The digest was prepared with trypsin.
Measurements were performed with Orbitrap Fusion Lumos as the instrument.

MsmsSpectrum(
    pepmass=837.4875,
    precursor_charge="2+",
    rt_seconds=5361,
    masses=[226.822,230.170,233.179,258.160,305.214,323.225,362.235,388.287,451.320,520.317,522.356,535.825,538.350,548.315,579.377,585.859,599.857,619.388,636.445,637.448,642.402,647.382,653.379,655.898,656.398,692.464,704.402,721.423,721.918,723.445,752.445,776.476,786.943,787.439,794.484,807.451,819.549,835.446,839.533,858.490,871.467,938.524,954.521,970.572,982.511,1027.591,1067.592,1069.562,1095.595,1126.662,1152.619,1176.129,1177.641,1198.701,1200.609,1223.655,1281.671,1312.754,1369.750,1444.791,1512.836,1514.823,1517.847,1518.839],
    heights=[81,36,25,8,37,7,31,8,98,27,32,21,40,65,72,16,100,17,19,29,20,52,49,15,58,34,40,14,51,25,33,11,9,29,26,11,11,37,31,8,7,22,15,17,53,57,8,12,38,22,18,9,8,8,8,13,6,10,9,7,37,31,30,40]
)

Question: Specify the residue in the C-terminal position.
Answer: K = lysine.

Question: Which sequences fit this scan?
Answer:
* [+304.2071]-GWVGMFLGAK[+304.2071]	very high

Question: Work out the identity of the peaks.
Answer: y1 = 451.320, y3 = 579.377, b2 = 548.315, y7 = 1027.591, b6 = 982.511, b3 = 647.382, b4 = 704.402, b7 = 1095.595, cleaved tag = 305.214, b5 = 835.446, y4 = 692.464, y2 = 522.356, b1 = 362.235, y5 = 839.533, a2 = 520.317, y8 = 1126.662, b8 = 1152.619, y6 = 970.572, a3 = 619.388, a6 = 954.521, b9 = 1223.655, a5 = 807.451
Probably mixed in: [+304.2071]-K[+304.2071]GFEQLMMWVDSK[+304.2071] (3+), giving y2 = 538.350, y3 = 653.379, y4 = 752.445, y5 = 938.524, y6 = 1069.562, b5 = 1198.701, y7 = 1200.609